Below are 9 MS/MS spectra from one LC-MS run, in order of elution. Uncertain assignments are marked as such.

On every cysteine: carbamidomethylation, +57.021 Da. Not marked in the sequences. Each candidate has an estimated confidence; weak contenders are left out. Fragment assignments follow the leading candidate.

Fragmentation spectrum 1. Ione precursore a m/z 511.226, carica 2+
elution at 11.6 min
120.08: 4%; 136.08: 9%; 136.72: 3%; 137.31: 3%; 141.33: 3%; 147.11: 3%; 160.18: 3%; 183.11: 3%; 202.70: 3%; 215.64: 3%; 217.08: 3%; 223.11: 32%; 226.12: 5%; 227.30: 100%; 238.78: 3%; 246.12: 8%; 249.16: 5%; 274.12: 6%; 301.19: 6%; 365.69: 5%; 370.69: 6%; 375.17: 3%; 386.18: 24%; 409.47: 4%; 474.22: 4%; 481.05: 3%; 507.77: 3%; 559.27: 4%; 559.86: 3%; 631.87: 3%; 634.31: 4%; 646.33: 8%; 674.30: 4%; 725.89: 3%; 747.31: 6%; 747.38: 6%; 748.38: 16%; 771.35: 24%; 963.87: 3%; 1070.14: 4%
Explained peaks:
m/z 223.11: a2+
m/z 771.35: y7+
m/z 386.18: y7++
m/z 136.08: imm. Y
m/z 301.19: y3+
m/z 674.30: y6+
m/z 559.27: y5+
m/z 147.11: y1+
Best hit: SYPDEEGPK [near certain]
Modified residues: none
Calculated monoisotopic mass: 1020.4400 Da
Matched intensity: 31%
Cleavages seen: 5 of 8
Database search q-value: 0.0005

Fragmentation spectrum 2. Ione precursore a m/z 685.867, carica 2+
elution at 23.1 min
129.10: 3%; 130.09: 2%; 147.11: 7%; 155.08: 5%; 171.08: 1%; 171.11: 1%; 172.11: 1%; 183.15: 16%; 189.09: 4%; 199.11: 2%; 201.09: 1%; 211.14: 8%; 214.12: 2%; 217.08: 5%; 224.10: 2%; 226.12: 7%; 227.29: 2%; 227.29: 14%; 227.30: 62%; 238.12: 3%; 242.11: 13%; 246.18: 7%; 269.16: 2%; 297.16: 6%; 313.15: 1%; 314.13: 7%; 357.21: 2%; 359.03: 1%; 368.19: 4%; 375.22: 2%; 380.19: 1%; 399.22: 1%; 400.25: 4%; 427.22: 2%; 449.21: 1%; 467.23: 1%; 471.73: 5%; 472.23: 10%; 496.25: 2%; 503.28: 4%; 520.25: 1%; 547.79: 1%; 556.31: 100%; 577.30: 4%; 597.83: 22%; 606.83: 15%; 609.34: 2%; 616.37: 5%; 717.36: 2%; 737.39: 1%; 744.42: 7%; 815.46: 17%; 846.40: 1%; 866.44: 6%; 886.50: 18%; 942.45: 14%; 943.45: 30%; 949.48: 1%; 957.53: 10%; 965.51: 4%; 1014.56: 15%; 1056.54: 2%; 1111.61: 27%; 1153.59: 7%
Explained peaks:
m/z 556.31: y11++
m/z 1111.61: y11+
m/z 597.83: y12-H2O++
m/z 886.50: y8+
m/z 815.46: y7+
m/z 1014.56: y10+
m/z 606.83: y12++
m/z 242.11: b3-H2O+
m/z 957.53: y9+
m/z 226.12: int(PGA)
m/z 246.18: y2+
m/z 147.11: y1+
m/z 744.42: y6+
m/z 297.16: int(PGAA)
m/z 155.08: int(PG)
m/z 616.37: y5+
m/z 189.09: int(ST)
m/z 368.19: int(PGAAA)
m/z 503.28: y4+
m/z 129.10: y1-H2O+
m/z 375.22: y3+
m/z 130.09: y1-NH3+
m/z 199.11: int(TP)
m/z 357.21: y3-H2O+
m/z 496.25: int(PGAAAQ)
m/z 214.12: int(AAA)
m/z 547.79: y11-NH3++
m/z 467.23: b6-H2O+
m/z 171.08: int(ST-H2O)
m/z 171.11: int(TP-CO)
Best hit: ASTPGAAAQIQEVK [near certain]
Modified residues: none
Calculated monoisotopic mass: 1369.7201 Da
Matched intensity: 58%
Cleavages seen: 12 of 13
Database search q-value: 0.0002
Likely also present: SEPIPESNDGPVK (2+, m/z 684.84): b2+ 217.08, b3+ 314.13, y4+ 400.25, b4+ 427.22, y9+ 942.45

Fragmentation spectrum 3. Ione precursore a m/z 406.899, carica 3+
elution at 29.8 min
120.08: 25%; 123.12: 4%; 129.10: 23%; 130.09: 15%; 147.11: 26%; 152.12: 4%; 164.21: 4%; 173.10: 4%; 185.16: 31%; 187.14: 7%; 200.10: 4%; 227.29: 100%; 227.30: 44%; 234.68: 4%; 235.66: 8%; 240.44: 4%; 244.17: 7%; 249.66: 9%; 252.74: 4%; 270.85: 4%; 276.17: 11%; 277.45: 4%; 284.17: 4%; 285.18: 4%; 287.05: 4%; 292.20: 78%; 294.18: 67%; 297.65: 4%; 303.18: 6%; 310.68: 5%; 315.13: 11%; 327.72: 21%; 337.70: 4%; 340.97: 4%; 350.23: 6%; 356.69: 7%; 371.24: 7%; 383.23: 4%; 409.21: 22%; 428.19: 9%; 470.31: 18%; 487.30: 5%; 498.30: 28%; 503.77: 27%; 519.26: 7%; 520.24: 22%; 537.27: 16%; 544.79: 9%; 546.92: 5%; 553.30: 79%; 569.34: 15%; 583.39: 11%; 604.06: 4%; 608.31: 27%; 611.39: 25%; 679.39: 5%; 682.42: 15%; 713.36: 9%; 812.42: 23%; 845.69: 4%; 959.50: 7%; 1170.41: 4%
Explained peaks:
m/z 553.30: y9++
m/z 294.18: y2+
m/z 185.16: a2+
m/z 498.30: b4+
m/z 503.77: y8++
m/z 608.31: y5+
m/z 147.11: y1+
m/z 611.39: b5+
m/z 120.08: imm. F
m/z 129.10: y1-H2O+
m/z 409.21: y3+
m/z 520.24: y4-NH3+
m/z 470.31: a4+
m/z 537.27: y4+
m/z 130.09: y1-NH3+
m/z 682.42: b6+
m/z 276.17: y2-H2O+
m/z 315.13: int(AQD)
m/z 583.39: a5+
m/z 249.66: b4++
m/z 544.79: y9-NH3++
m/z 519.26: y4-H2O+
m/z 200.10: int(AQ)
Best hit: LVREIAQDFK [near certain]
Modified residues: none
Calculated monoisotopic mass: 1217.6768 Da
Matched intensity: 54%
Cleavages seen: 8 of 9
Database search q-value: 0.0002

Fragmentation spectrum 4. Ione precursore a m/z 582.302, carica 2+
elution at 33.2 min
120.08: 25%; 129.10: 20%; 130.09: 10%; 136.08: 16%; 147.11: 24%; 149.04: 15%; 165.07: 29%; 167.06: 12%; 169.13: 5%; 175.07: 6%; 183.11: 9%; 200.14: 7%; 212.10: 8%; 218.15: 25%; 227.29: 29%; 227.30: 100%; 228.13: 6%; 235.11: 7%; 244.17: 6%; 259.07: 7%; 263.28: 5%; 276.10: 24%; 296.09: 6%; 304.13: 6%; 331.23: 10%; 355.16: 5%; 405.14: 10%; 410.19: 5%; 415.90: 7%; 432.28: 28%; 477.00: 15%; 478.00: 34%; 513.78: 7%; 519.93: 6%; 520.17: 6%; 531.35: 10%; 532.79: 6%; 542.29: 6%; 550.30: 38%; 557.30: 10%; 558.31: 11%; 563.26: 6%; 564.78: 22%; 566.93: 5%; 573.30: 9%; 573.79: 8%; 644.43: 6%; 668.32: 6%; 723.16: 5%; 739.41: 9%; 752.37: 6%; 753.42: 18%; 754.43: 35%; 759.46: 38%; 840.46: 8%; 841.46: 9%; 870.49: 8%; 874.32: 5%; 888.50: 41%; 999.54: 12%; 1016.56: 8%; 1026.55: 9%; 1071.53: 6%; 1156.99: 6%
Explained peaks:
m/z 888.50: y8+
m/z 550.30: precursor-CH4SO++
m/z 759.46: y7+
m/z 432.28: y4+
m/z 218.15: y2+
m/z 147.11: y1+
m/z 276.10: b2+
m/z 129.10: y1-H2O+
m/z 999.54: y9-NH3+
m/z 130.09: y1-NH3+
m/z 531.35: y5+
m/z 331.23: y3+
m/z 405.14: b3+
m/z 573.30: precursor-H2O++
m/z 573.79: precursor-NH3++
m/z 212.10: b2-CH4SO+
m/z 870.49: y8-H2O+
m/z 1016.56: y9+
m/z 200.14: y2-H2O+
m/z 259.07: b2-NH3+
m/z 668.32: b6-CH4SO+
m/z 644.43: y6+
m/z 520.17: b4+
Best hit: M(ox)QEDLVTLAK [near certain]
Modified residues: oxidation on M1
Calculated monoisotopic mass: 1162.5904 Da
Matched intensity: 40%
Cleavages seen: 9 of 9
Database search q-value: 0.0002

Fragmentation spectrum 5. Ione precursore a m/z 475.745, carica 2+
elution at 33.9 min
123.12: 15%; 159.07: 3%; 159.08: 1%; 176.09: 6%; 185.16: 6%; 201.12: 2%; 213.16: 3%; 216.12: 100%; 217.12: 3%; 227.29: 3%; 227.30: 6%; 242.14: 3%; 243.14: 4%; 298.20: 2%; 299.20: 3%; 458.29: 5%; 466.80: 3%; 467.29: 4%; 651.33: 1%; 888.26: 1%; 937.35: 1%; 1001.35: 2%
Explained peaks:
m/z 159.08: a2+
m/z 651.33: y5+
Best hit: GEIFLDEK [toss-up]

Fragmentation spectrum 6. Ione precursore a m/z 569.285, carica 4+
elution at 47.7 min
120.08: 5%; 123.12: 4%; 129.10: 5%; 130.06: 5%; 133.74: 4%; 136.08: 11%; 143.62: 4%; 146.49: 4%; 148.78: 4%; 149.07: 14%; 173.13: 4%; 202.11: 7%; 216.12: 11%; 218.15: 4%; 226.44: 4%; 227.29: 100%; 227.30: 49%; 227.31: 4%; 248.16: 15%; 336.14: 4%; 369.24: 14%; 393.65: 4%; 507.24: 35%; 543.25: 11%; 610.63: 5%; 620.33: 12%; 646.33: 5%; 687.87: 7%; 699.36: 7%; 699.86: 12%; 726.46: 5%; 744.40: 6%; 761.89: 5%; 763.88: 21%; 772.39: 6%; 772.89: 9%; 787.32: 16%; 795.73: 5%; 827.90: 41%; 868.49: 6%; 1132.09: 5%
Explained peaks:
m/z 827.90: b13++
m/z 507.24: y5+
m/z 763.88: b12++
m/z 787.32: b6+
m/z 248.16: y2+
m/z 620.33: y6+
m/z 699.86: b11++ isotope
m/z 543.25: b4+
m/z 699.36: b11++
m/z 687.87: y12++
m/z 744.40: y13++
m/z 129.10: y1-H2O+
Best hit: RQEEEDLLRVEEQLGSDTK [very likely]
Modified residues: none
Calculated monoisotopic mass: 2273.1135 Da
Matched intensity: 38%
Cleavages seen: 8 of 18
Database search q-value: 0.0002

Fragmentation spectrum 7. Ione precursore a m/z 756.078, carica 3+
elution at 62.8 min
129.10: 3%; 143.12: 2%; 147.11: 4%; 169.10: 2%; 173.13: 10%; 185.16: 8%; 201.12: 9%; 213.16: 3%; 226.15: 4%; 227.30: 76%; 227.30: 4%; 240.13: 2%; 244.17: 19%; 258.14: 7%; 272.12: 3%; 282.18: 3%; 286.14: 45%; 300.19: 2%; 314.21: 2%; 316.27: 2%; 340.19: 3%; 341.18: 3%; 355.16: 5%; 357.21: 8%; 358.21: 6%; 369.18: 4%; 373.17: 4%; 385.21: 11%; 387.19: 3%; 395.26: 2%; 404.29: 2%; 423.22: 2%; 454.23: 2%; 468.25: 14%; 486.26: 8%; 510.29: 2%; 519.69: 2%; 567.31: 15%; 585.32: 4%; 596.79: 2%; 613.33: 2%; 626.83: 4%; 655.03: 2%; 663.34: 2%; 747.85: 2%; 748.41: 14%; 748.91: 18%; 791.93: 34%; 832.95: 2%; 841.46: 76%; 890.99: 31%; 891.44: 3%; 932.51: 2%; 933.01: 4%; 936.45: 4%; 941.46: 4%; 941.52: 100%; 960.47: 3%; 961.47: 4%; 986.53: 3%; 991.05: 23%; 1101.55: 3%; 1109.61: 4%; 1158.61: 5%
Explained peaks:
m/z 941.52: y17++
m/z 841.46: y15++
m/z 286.14: b3+
m/z 791.93: y14++
m/z 890.99: y16++
m/z 991.05: y18++
m/z 244.17: y2+
m/z 748.91: y13++ isotope
m/z 567.31: b6-H2O+
m/z 748.41: y13++
m/z 468.25: b5-H2O+
m/z 385.21: b4+
m/z 173.13: int(VT-CO)
m/z 201.12: int(VT)
m/z 185.16: int(IV-CO)
m/z 486.26: b5+
m/z 357.21: a4+
m/z 258.14: a3+
m/z 358.21: y3+
m/z 585.32: b6+
m/z 933.01: y17-H2O++ isotope
m/z 147.11: y1+
m/z 226.15: y2-H2O+
m/z 129.10: y1-H2O+
m/z 282.18: int(PAL)
m/z 986.53: y8+
m/z 341.18: y3-NH3+
m/z 1101.55: y9+
m/z 213.16: int(IV)
m/z 395.26: int(PALL)
m/z 300.19: int(VTV)
m/z 510.29: int(PALLD)
m/z 932.51: y17-H2O++
m/z 832.95: y15-NH3++
m/z 454.23: int(LENP)
m/z 169.10: int(PA)
m/z 314.21: int(IVT)
Best hit: GDIVTVVSPALLDRETLENPK [near certain]
Modified residues: none
Calculated monoisotopic mass: 2265.2216 Da
Matched intensity: 76%
Cleavages seen: 11 of 20
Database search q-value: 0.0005

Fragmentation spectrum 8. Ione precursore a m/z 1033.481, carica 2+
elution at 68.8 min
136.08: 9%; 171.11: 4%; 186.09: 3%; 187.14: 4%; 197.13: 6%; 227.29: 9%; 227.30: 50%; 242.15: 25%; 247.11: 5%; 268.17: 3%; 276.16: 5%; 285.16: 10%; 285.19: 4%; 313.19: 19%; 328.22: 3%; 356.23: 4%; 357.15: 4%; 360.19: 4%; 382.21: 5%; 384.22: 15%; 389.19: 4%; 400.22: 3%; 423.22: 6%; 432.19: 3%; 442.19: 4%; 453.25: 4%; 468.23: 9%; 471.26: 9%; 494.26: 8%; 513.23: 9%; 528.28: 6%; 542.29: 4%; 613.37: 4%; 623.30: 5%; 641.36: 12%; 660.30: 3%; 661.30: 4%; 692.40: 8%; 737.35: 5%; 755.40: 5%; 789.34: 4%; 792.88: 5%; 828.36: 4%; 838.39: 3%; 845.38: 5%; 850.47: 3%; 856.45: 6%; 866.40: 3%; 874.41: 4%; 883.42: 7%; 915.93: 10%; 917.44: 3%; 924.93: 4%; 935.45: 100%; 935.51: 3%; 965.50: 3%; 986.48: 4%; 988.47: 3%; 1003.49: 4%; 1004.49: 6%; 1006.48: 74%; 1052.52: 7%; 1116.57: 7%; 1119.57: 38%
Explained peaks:
m/z 242.15: b2+
m/z 136.08: imm. Y
m/z 692.40: y6+
m/z 1052.52: y10+
m/z 389.19: b3+
m/z 828.36: b6+
m/z 965.50: y9+
m/z 850.47: y8+
Best hit: IQM(ox)YFEWSDGTPVTFTK [very likely]
Modified residues: oxidation on M3
Calculated monoisotopic mass: 2064.9503 Da
Matched intensity: 10%
Cleavages seen: 7 of 16
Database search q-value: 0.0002

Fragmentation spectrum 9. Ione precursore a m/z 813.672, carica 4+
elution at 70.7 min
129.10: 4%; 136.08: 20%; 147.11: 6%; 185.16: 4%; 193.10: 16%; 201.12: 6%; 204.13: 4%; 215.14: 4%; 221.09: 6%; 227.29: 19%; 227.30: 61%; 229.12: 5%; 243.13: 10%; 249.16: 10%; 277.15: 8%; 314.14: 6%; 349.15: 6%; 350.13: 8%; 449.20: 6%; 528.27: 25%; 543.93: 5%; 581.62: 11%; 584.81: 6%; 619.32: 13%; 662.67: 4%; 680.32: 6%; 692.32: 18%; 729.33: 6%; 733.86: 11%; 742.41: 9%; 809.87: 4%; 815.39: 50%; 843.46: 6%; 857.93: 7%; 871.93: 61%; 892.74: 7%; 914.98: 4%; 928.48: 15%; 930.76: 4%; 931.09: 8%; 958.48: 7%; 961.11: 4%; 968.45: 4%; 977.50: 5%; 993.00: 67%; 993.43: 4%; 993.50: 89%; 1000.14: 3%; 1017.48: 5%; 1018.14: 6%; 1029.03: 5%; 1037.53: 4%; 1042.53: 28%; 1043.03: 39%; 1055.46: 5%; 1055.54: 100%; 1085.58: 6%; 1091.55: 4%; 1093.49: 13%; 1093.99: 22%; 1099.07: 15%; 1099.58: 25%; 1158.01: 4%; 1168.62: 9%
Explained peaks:
m/z 1055.54: y11+
m/z 993.50: b17++ isotope
m/z 993.00: b17++
m/z 871.93: b15++
m/z 815.39: b14++
m/z 1043.03: b18++ isotope
m/z 1042.53: b18++
m/z 1099.58: b19++ isotope
m/z 528.27: y11++
m/z 136.08: imm. Y
m/z 928.48: b16++
m/z 1099.07: b19++
m/z 619.32: b16+++
m/z 733.86: b13++
m/z 581.62: b15+++
m/z 249.16: int(YI-CO)
m/z 243.13: int(IE)
m/z 1168.62: y12+
m/z 742.41: y8+
m/z 277.15: int(YI)
m/z 958.48: y10+
m/z 201.12: int(IS)
m/z 843.46: y9+
m/z 147.11: y1+
m/z 680.32: b5+
m/z 314.14: int(PDT)
m/z 584.81: y12++
m/z 543.93: b14+++
m/z 229.12: int(EV)
m/z 129.10: y1-H2O+
m/z 215.14: int(IE-CO)
m/z 1037.53: y11-H2O+
Best hit: DRHRDFPDVISGAYIIEVIPDTPAEAGGLK [very likely]
Modified residues: none
Calculated monoisotopic mass: 3250.6622 Da
Matched intensity: 71%
Cleavages seen: 12 of 29
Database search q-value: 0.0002

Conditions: Organism: Homo sapiens. Proteins were proteolysed with trypsin. Which instrument and fragmentation? Orbitrap Exploris 480 and HCD.